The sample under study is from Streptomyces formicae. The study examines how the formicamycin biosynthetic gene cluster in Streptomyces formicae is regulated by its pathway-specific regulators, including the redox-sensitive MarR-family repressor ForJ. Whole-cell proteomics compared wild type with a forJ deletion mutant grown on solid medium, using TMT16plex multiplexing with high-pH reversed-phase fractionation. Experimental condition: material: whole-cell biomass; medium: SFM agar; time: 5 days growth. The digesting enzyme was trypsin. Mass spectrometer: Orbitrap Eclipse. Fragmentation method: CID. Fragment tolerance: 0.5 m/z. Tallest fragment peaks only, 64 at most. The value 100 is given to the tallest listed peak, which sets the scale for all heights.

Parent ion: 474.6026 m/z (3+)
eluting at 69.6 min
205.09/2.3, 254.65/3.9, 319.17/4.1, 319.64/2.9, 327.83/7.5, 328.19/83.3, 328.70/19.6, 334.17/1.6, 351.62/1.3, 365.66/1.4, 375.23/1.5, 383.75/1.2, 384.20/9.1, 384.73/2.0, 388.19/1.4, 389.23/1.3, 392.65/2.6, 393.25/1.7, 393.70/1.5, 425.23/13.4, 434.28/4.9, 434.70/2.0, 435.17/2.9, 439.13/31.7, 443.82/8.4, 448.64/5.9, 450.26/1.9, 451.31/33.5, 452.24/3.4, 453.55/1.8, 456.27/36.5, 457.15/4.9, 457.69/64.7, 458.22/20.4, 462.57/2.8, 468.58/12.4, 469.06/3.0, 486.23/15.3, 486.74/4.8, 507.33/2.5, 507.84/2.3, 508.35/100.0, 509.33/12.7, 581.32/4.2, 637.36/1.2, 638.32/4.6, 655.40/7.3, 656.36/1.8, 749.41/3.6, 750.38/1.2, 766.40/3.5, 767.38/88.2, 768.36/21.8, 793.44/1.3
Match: [TMTpro]-EFGEFGK[TMTpro] - 0.99
Mods: a TMTpro tag on the N-terminus and a TMTpro tag on K7
Elemental formula: C54[13C]14H102N10[15N]4O18
Bond coverage: 5 of 6
Protein: Transcriptional regulator, PadR family (KY5_5407c, A0A291QG53)
Residues: 249-255
Measured neutral mass: 1420.786 Da
Residues whose order the peaks leave open: E1-F2
Ion assignments:
- 254.65: y2 2+
- 328.19: y3 2+
- 392.65: y4 2+
- 451.31: y1
- 452.24: y1 isotope
- 457.69: b5 2+
- 468.58: parent-H2O 3+
- 508.35: y2
- 509.33: y2 isotope
- 581.32: b2
- 638.32: b3
- 655.40: y3
- 656.36: y3 isotope
- 749.41: b4-H2O
- 750.38: b4-H2O isotope
- 766.40: y4-H2O
- 767.38: b4
- 768.36: b4 isotope